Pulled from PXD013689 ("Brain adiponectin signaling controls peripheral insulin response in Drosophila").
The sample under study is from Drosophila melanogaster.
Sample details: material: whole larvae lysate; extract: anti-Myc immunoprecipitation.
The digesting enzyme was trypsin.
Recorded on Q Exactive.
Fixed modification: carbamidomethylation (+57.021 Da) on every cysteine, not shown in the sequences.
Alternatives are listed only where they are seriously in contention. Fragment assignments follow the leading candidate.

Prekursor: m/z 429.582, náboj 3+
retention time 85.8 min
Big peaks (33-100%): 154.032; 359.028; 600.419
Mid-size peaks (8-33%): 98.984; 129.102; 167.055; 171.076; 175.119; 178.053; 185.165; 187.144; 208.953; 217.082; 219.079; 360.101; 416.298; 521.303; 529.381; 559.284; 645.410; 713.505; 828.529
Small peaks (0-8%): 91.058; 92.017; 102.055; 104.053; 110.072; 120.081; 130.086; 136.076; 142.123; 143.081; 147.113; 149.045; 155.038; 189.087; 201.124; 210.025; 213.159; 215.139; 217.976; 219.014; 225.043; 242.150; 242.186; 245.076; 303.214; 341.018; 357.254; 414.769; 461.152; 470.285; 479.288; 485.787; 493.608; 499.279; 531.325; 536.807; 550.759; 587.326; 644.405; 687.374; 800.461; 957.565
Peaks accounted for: immonium E at 102.06 | y1 at 175.12 | a2 at 187.14 | b2 at 215.14 | y2 at 303.21 | y6 2+ at 357.25 | DED internal at 360.10 | y7 2+ at 414.77 | y3 at 416.30 | TDED internal at 461.15 | y8-H2O 2+ at 470.29 | y8 2+ at 479.29 | y4 at 529.38 | y9 2+ at 536.81 | y10 2+ at 587.33 | y5 at 600.42 | y6 at 713.51 | y7 at 828.53 | y8 at 957.57
Rank 1: LTDEDIALIKR - 0.99
Modifications: none; Theoretical neutral mass: 1285.7242 Da; Bond coverage: 10 of 10; From protein: Ribosome biogenesis protein BOP1 homolog (CG5033, Q7K0Y1); Position in protein: 222-232; Precursor neutral mass: 1285.724 Da; Order not fixed by the main ion series: none